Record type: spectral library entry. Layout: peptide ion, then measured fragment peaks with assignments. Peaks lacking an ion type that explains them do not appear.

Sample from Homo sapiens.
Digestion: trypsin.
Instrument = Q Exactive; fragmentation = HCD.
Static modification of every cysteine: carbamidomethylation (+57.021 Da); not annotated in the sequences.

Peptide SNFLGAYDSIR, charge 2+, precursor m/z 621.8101
(120.081, 40) "immonium F"
(136.076, 12) "immonium Y"
(174.089, 4) "a2"
(175.120, 21) "y1"
(185.057, 10) "b2-17"
(201.124, 14) "internal-SI"
(202.083, 88) "b2"
(233.165, 12) "internal-FL-28"
(261.161, 3) "internal-FL"
(332.123, 3) "b3-17"
(349.152, 31) "b3"
(375.237, 22) "y3"
(490.262, 4) "y4"
(653.330, 16) "y5"
(724.367, 14) "y6"
(781.385, 100) "y7"
(894.473, 48) "y8"
Match confidence: 0.99

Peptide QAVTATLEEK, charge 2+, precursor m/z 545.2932
(101.072, 23) "a1"
(102.056, 20) "immonium E"
(129.103, 74) "y1-18"
(130.087, 18) "y1-17"
(145.098, 12) "internal-TA-28"
(147.113, 30) "y1"
(155.082, 39) "internal-TA-18"
(172.109, 34) "a2"
(173.092, 12) "internal-TA"
(173.129, 26) "internal-VT-28"
(182.093, 47) "b2-18"
(183.077, 15) "b2-17"
(183.113, 5) "internal-VT-18"
(187.144, 4) "internal-TL-28"
(200.104, 35) "b2"
(201.124, 26) "internal-VT"
(215.139, 8) "internal-TL"
(243.133, 5) "internal-LE"
(258.145, 32) "y2-18"
(276.156, 44) "y2"
(281.162, 10) "b3-18"
(282.145, 23) "b3-17"
(299.172, 16) "b3"
(383.195, 15) "b4-17"
(387.188, 28) "y3-18"
(405.199, 20) "y3"
(453.247, 5) "b5-18"
(518.283, 24) "y4"
(536.289, 100) "precursor-18^2"
(554.294, 14) "b6-18"
(619.331, 50) "y5"
(667.383, 5) "b7-18"
(672.357, 9) "y6-18"
(690.369, 58) "y6"
(773.405, 6) "y7-18"
(791.417, 91) "y7"
(796.425, 29) "b8-18"
(890.486, 48) "y8"
(961.514, 9) "y9"
Match confidence: 0.99

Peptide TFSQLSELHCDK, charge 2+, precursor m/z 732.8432
(110.072, 15) "immonium H"
(120.081, 100) "immonium F"
(129.103, 8) "y1-18"
(130.087, 2) "y1-17"
(147.113, 8) "y1"
(201.124, 5) "internal-LS"
(221.129, 29) "a2"
(249.125, 16) "b2"
(251.150, 2) "internal-LH"
(262.140, 5) "y2"
(298.098, 9) "internal-HC"
(363.167, 32) "internal-FSQ"
(405.149, 2) "y3-17"
(413.125, 5) "internal-HCD"
(422.171, 32) "y3"
(446.205, 34) "b4-18"
(464.216, 13) "b4"
(467.225, 3) "internal-SELH"
(501.240, 5) "y8^2"
(541.220, 3) "y4-18"
(559.227, 39) "y4"
(672.315, 27) "y5"
(783.341, 5) "y6-18"
(801.355, 14) "y6"
(870.384, 6) "y7-18"
(888.390, 74) "y7"
(1001.475, 41) "y8"
Match confidence: 0.99